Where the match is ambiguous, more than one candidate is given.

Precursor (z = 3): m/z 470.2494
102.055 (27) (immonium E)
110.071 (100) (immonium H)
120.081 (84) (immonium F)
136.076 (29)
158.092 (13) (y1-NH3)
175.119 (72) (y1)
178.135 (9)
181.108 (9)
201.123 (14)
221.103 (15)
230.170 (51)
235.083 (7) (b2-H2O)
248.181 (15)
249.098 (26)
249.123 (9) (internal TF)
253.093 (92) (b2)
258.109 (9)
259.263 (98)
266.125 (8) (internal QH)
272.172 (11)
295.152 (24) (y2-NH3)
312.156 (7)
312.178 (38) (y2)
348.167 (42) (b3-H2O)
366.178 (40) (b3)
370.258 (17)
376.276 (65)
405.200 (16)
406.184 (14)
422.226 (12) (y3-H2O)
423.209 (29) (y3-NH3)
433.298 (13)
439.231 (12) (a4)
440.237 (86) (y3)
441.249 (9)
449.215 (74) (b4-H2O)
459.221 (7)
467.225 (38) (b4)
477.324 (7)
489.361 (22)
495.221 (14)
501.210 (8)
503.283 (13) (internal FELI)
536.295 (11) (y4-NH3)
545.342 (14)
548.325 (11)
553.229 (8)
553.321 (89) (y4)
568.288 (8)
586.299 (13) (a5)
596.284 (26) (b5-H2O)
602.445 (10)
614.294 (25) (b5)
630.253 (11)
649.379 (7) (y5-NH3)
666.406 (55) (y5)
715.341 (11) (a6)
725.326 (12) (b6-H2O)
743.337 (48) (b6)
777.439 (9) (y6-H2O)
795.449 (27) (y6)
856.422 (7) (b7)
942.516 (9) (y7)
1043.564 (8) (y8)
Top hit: HDITFELIQHR - 99%
PTMs: none | Chemical formula: C63H97N19O18 | Calculated mass: 1407.7259 Da | Error: +0.3 ppm | Protein's organism: Bacillus subtilis | Residues the ladder does not order: H1-D2

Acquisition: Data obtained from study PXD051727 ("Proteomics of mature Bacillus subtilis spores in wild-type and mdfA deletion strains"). Sample: Bacillus subtilis PY79. Experimental condition: strain: PY79; material: mature spores; extract: high pH reversed-phase peptide fraction; fraction: 2. The peptides result from digestion with trypsin. Spectrometer: Orbitrap Fusion.